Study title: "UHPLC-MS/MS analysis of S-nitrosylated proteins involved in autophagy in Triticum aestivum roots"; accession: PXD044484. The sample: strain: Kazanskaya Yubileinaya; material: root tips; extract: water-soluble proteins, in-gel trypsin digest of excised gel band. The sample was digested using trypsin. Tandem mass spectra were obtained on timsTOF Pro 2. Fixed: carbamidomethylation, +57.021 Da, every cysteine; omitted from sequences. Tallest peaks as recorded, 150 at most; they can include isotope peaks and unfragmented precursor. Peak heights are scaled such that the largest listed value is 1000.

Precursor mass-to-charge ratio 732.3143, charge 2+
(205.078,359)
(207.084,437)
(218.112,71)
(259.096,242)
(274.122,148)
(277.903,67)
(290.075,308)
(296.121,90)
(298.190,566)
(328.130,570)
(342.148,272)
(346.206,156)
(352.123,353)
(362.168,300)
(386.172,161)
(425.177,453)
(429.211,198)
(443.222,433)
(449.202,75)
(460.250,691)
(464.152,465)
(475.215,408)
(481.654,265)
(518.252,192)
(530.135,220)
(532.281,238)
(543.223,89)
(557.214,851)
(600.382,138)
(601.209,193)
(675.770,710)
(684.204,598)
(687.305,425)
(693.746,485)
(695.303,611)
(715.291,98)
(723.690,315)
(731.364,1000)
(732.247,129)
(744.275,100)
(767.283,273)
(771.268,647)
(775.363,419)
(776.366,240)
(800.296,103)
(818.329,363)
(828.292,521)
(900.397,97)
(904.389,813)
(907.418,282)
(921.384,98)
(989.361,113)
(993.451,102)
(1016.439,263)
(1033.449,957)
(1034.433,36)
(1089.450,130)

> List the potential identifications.
GTGSQEEEDAGGKAQ
Assignment confidence: 99%

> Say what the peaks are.
218.112 y2+; 346.206 y3+; 460.250 y5+; 775.363 y8+; 904.389 y9+; 1033.449 y10+; 818.329 b8+; 443.222 y5-NH3+; 695.303 y14-NH3++; 800.296 b8-H2O+; 776.366 y8+ isotope

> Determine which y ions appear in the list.
y2, y3, y5, y8, y9 and y10.

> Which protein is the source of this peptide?
N-acetyltransferase domain-containing protein (CFC21_063171, A0A9R1GXQ3), residues 214 to 228; number of other genes with the same peptide: 1.

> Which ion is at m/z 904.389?
Peak at m/z 904.389, assigned y9+: the last 9 residues (EEDAGGKAQ), charge 1+.